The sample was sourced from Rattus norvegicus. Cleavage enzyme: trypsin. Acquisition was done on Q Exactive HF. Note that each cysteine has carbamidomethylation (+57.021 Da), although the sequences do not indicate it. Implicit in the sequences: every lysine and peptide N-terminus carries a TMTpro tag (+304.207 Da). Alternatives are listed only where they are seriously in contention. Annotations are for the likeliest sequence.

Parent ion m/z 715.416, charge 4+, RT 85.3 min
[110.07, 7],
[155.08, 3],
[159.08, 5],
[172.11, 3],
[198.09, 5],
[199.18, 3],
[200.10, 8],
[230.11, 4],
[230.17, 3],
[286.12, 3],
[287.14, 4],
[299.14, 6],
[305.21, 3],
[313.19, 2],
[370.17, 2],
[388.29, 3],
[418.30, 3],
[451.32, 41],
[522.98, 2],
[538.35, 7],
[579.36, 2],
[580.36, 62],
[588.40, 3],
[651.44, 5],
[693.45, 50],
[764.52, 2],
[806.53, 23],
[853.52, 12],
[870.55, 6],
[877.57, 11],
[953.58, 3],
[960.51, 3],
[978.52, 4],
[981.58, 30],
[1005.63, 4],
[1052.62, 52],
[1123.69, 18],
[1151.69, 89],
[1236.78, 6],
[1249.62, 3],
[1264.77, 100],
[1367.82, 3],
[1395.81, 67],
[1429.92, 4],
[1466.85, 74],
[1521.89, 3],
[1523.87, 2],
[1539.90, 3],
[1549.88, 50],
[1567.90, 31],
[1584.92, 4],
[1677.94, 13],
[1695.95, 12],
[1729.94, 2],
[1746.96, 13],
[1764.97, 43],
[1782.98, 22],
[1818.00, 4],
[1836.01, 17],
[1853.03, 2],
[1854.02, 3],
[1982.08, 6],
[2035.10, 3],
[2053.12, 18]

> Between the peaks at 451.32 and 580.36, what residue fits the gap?
Gap 129.04: glutamate (E), residue mass 129.04.

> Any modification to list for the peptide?
Modifications to report: none.

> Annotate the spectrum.
y1	451.32
y2	580.36
y3	693.45
y4	806.53
y5	877.57
y6	1005.63
b1	418.30
b3	588.40
b5	853.52
b6	981.58
b7	1052.62
b8	1151.69
b9	1264.77
b10	1395.81
b11	1466.85
b12	1567.90
b13	1695.95
b14	1782.98
b15	1854.02
b16	1982.08
b17	2053.12
b12-H2O	1549.88
b13-H2O	1677.94
b14-H2O	1764.97
b15-H2O	1836.01
b17-H2O	2035.10
a6	953.58
a8	1123.69
a9	1236.78
a10	1367.82
a12	1539.90
int(SA)	159.08
int(AQ-CO)	172.11
int(AQ)	200.10
int(TQ)	230.11
int(QSA)	287.14
int(QAL)	313.19
imm H	110.07
intact tag	305.21

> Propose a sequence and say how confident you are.
IVAQHQAVIMATQSAQALLEK (99%)

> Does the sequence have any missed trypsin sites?
Zero.

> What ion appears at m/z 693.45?
That peak, m/z 693.45, is y3: the last 3 residues (LEK), charge 1+.

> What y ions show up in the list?
y1, y2, y3, y4, y5 and y6.

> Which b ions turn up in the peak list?
b1, b3, b5, b6, b7, b8, b9, b10, b11, b12, b13, b14, b15, b16 and b17.